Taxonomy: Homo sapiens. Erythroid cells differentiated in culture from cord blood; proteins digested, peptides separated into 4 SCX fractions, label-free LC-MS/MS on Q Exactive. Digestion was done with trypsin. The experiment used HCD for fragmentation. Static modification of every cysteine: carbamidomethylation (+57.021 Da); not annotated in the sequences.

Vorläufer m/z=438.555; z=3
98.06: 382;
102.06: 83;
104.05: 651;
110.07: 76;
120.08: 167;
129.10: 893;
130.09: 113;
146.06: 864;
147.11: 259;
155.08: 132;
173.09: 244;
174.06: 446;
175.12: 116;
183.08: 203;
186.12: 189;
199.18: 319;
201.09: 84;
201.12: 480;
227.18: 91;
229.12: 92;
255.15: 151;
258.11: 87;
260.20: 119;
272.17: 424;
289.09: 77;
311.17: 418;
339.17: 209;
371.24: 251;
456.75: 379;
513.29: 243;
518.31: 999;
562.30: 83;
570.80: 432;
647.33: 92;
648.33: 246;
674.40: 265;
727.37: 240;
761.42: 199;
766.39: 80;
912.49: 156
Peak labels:
- 129.10: y1-H2O
- 146.06: a1
- 104.05: immonium M
- 174.06: b1
- 570.80: y10++
- 456.75: y8++
- 147.11: y1
- 513.29: y9++
- 727.37: y6
- 912.49: y8
- 260.20: y2
- 130.09: y1-NH3
- 562.30: y10-NH3++
- 289.09: b2
- 110.07: immonium H
Shortlist:
1. (ac)-MDLGKDQSHLK [very strong]
Modified residues: acetylation on the N-terminus | Calculated monoisotopic mass: 1312.6445 Da | Bond coverage: 6 of 10 | Taxon: Homo sapiens | Stretches of unproven order: G4-K5, D6-H9